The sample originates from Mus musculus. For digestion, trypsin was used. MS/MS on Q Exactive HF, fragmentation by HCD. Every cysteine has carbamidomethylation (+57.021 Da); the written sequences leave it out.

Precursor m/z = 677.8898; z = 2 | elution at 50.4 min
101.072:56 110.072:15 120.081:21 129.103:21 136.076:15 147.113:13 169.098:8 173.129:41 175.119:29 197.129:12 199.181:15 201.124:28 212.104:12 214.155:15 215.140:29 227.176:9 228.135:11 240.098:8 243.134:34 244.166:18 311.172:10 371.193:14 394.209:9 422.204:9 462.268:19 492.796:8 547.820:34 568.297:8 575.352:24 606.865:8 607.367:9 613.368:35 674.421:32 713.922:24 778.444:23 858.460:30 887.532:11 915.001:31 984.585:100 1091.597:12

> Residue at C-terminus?
Arginine, symbol R.

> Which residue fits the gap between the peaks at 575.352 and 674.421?
The interval measures 99.069 and matches valine (V), residue mass 99.068.

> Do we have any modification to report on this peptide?
None to report.

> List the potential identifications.
1. LEQPNVVISLSR [99%]

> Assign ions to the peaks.
- y9, 984.585
- Imm-Q, 101.072
- y10-H2O(2+), 547.820
- b2, 243.134
- y6, 674.421
- a2, 215.140
- y1, 175.119
- y5, 575.352
- y4, 462.268
- b3, 371.193
- y8, 887.532
- int PNV, 311.172
- y9(2+), 492.796